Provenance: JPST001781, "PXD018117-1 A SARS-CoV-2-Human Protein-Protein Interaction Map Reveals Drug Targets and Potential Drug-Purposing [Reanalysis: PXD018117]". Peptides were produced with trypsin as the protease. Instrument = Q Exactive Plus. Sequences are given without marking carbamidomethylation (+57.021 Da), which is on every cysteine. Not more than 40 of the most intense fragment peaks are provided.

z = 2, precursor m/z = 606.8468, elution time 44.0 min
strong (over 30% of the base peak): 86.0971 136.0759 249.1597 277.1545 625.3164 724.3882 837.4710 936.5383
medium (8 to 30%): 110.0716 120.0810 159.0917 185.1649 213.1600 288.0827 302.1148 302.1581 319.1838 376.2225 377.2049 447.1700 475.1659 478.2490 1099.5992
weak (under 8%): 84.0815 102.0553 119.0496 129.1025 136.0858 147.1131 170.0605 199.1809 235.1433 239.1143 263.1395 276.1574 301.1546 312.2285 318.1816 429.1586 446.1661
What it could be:
1. LYVLVFTTEK [almost certain]
Modified residues: none
Chemical formula: C59H93N11O16
Calculated monoisotopic mass: 1211.6802 Da
Intensity explained: 80%
Bond coverage: 9 of 9
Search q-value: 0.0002
Order not fixed by the main ion series: none
Assignments:
147.1131	y1
276.1574	y2
377.2049	y3
478.2490	y4
625.3164	y5
724.3882	y6
837.4710	y7
936.5383	y8
1099.5992	y9
277.1545	b2
376.2225	b3
129.1025	y1-H2O
249.1597	a2
185.1649	internal-VL-CO
213.1600	internal-VL
235.1433	internal-YV-CO
263.1395	internal-YV
312.2285	internal-VLV
84.0815	imm K-NH3
86.0971	imm L/I
102.0553	imm E
120.0810	imm F
136.0759	imm Y